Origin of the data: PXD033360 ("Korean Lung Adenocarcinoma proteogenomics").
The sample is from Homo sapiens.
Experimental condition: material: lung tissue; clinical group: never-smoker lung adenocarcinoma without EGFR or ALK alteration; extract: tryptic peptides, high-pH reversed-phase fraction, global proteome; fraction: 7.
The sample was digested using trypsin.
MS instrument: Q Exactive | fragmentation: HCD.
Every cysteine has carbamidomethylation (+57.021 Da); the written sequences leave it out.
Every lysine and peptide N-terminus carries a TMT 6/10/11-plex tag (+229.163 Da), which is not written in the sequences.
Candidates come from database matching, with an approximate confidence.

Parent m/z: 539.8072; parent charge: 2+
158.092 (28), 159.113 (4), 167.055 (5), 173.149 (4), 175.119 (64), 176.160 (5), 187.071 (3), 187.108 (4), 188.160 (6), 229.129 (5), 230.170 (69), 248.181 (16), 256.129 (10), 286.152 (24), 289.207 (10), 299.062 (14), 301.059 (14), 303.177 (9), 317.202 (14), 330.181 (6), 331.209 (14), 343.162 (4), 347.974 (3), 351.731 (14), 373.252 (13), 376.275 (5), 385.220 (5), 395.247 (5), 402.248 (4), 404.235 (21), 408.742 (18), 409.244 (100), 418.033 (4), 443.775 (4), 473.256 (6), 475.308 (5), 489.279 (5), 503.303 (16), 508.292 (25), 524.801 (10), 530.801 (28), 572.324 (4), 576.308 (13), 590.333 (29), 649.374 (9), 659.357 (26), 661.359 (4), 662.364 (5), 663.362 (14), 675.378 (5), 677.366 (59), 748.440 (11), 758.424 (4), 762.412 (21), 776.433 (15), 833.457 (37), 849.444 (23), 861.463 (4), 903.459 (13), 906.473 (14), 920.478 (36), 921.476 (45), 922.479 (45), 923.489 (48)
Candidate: SSVSSVGAR
Chance of being right: 99%
Theoretical neutral mass: 1077.5981 Da
Interpreted peaks:
175.119 → y1 +R
303.177 → y3 +GA
402.248 → y4 +V
489.279 → y5 +S
576.308 → y6 +S
675.378 → y7 +V
762.412 → y8 +S
317.202 → b1 +S
404.235 → b2 +S
503.303 → b3 +V
590.333 → b4 +S
677.366 → b5 +S
776.433 → b6 +V
833.457 → b7 +G
158.092 → y1-NH3
229.129 → y2-NH3
286.152 → y3-NH3
385.220 → y4-NH3
572.324 → b4-H2O
659.357 → b5-H2O
758.424 → b6-H2O
289.207 → a1
475.308 → a3
649.374 → a5
748.440 → a6
530.801 → precursor-H2O(2+)
159.113 → SV-CO internal
187.108 → SV internal
230.170 → intact tag